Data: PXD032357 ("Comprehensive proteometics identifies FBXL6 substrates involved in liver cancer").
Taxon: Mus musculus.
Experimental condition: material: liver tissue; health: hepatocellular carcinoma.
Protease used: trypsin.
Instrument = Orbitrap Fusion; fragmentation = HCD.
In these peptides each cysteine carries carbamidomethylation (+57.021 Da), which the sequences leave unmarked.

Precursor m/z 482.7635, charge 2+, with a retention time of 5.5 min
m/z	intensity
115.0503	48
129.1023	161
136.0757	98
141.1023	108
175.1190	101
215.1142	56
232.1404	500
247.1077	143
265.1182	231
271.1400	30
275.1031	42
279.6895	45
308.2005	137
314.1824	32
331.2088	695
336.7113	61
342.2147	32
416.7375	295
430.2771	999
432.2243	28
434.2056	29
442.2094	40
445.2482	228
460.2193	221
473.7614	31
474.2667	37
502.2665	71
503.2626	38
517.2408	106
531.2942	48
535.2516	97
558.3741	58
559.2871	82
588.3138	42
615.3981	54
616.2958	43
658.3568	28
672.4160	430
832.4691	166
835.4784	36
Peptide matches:
* EYK(gg)VVGR 99%
PTMs: a diglycine remnant of ubiquitin on K3; Molecular formula: C42H69N13O13; Mass error: -1.4 ppm; Intensity explained: 63%; Bond coverage: 6 of 6; Order taken from the database: none
Fragment assignments: 430.2771 -> y4, 331.2088 -> y3, 232.1404 -> y2, 672.4160 -> y5, 265.1182 -> a2, 517.2408 -> b3-H2O, 175.1190 -> y1, 136.0757 -> Y immonium, 535.2516 -> b3, 336.7113 -> y5++, 215.1142 -> y2-NH3, 275.1031 -> b2-H2O, 474.2667 -> parent-H2O++ 13C, 835.4784 -> y6, 342.2147 -> internal-K(gg)V, 314.1824 -> y3-NH3, 473.7614 -> parent-H2O++